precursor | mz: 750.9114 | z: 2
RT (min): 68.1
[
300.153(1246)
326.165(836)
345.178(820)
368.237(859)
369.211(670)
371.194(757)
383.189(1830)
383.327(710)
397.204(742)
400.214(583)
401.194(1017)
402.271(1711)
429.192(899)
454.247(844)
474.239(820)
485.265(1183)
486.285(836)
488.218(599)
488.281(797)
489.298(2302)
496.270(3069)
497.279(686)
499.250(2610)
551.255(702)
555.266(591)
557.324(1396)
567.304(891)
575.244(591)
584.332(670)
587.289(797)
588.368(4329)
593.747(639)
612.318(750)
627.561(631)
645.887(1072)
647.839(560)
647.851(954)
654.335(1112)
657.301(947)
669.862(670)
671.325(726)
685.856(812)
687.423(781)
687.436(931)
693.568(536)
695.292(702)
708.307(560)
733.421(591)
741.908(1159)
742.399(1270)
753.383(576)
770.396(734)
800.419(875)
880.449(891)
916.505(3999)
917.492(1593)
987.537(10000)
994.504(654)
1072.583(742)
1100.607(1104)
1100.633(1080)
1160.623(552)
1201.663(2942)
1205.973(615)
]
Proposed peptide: GLETIANDVVSLAAK
Reliability: secure, 99%
Lower-ranked matches: none close
Monoisotopic mass: 1499.8195 Da | Precursor mass error: -7.5 ppm | Precursor neutral mass: 1499.808 Da | Stretches of unproven order: G1-E3, N7-D8, L12-K15
Assigned peaks: 402.27 = y4+ | 489.30 = y5+ | 588.37 = y6+ | 687.44 = y7+ | 916.51 = y9+ | 987.54 = y10+ | 1100.63 = y11+ | 1201.66 = y12+ | 300.15 = b3+ | 401.19 = b4+ | 485.27 = y10-H2O++ | 383.19 = b4-H2O+ | 496.27 = b5-H2O+ | 567.30 = b6-H2O+ | 994.50 = b10-H2O+ | 741.91 = precursor-H2O++ | 742.40 = precursor-NH3++ | 400.21 = int. TIAN

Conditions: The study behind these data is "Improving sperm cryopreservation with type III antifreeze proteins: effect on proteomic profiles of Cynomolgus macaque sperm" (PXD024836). Recorded for this sample: organism: Macaca fascicularis; material: sperm. enzyme=trypsin. Recorded on timsTOF Pro.